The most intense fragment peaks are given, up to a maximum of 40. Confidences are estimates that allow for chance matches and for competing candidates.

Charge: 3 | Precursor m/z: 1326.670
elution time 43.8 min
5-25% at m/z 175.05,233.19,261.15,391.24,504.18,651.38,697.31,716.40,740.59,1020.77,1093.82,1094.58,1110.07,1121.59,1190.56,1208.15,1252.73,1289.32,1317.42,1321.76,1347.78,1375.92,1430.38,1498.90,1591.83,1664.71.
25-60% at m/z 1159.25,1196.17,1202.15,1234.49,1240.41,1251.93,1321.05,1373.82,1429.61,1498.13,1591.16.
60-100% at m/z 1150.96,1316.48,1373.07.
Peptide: LFDQFFGEHLLESDLFSTATSLSPFYLRPPSFLR
How sure: 99%
Modified residues: none
Chemical formula: C189H273N43O52
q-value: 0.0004
Protein: Alpha-crystallin B chain (Cryab, P23927)
Location: 23-56
Fragment ions:
m/z 175.05: y1+
m/z 233.19: a2+
m/z 261.15: b2+
m/z 504.18: b4+
m/z 651.38: b5+
m/z 697.31: y11++
m/z 716.40: y6+
m/z 740.59: y12++
m/z 1020.77: y18++
m/z 1094.58: y19++
m/z 1110.07: y29+++
m/z 1121.59: b9+
m/z 1150.96: y20++
m/z 1159.25: y30+++
m/z 1208.15: y21++
m/z 1234.49: b10+
m/z 1240.41: y32+++
m/z 1251.93: y22++
m/z 1289.32: y33+++
m/z 1316.48: y23++
m/z 1321.05: prec-H2O+++
m/z 1347.78: b11+
m/z 1373.07: y24++
m/z 1429.61: y25++
m/z 1498.13: y26++
m/z 1591.16: y28++
m/z 1664.71: y29++

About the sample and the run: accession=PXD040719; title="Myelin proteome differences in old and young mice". Organism of origin: Mus musculus. Recorded for this sample: strain: C57BL/6J; material: sciatic nerve myelin fraction (pooled nerves); extract: myelin isolated by sucrose gradient ultracentrifugation. The peptides result from digestion with trypsin. Spectra were recorded on Orbitrap Fusion Lumos using HCD fragmentation. The fragment scans are low resolution (about ±0.5 m/z).